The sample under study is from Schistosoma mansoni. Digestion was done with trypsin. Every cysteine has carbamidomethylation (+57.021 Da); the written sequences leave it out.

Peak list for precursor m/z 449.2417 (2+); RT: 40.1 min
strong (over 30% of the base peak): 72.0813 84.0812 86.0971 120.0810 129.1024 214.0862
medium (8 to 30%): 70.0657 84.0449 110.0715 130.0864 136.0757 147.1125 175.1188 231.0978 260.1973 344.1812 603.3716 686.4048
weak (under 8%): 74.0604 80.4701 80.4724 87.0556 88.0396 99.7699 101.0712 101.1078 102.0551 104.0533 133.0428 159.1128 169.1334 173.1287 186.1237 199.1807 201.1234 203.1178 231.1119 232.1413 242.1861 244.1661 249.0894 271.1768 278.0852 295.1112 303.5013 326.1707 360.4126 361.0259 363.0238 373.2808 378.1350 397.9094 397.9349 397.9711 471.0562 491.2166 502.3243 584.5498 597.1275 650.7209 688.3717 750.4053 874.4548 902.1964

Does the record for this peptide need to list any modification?
Yes. Modification(s): oxidation on M2.

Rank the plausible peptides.
1) FM[Oxidation]TELLK (0.99)

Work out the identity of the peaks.
74.0604 Imm-T, 84.0449 Imm-E-H2O, 84.0812 Imm-K-NH3, 86.0971 Imm-L/I, 101.1078 Imm-K, 102.0551 Imm-E, 104.0533 Imm-M, 120.0810 Imm-F, 129.1024 y1-H2O, 130.0864 y1-NH3, 147.1125 y1, 231.0978 internal TE, 231.1119 b2-CH4SO, 242.1861 y2-H2O, 249.0894 internal M[Oxidation]T, 260.1973 y2, 295.1112 b2, 326.1707 internal TEL-H2O, 344.1812 internal TEL, 373.2808 y3, 378.1350 internal M[Oxidation]TE, 491.2166 internal M[Oxidation]TEL, 502.3243 y4, 603.3716 y5, 686.4048 y6-CH4SO, 750.4053 y6

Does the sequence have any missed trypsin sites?
Count: 0.